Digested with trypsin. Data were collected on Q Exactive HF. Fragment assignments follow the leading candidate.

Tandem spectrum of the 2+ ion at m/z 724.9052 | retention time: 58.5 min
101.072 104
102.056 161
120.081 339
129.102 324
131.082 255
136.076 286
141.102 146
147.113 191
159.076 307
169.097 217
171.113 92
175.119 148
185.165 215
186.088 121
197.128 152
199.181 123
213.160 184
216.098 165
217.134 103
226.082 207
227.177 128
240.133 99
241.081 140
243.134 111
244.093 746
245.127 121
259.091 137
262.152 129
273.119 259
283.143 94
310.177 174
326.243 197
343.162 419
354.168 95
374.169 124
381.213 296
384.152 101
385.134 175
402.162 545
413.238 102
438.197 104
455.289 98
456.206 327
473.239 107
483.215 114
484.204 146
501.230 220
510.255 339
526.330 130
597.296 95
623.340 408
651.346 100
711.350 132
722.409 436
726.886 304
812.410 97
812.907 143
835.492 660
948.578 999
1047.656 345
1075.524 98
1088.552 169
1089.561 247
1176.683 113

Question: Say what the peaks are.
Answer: 147.113 y1, 310.177 y2, 381.213 y3, 510.255 y4, 623.340 y5, 722.409 y6, 835.492 y7, 948.578 y8, 1176.683 y10, 159.076 b2, 273.119 b3, 402.162 b4, 501.230 b5, 129.102 y1-H2O, 384.152 b4-H2O, 385.134 b4-NH3, 483.215 b5-H2O, 484.204 b5-NH3, 131.082 a2, 245.127 a3, 374.169 a4, 473.239 a5, 185.165 internal-VI-CO, 186.088 internal-AN, 199.181 internal-IL-CO, 213.160 internal-VI, 216.098 internal-NE-CO, 226.082 internal-NE-H2O, 227.177 internal-IL, 243.134 internal-IE, 244.093 internal-NE, 326.243 internal-VIL, 343.162 internal-NEV, 413.238 internal-VIEA, 455.289 internal-EVIL, 102.056 imm(E), 136.076 imm(Y)

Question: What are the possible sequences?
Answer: SANEVILVIEAYK
Confidence: 99%

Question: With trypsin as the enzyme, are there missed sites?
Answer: Zero.

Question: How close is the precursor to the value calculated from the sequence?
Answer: With a calculated m/z of 724.9034, the error comes to +2.5 ppm.

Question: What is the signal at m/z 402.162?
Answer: The ion b4 accounts for m/z 402.162: the first 4 residues (SANE), charge 1+.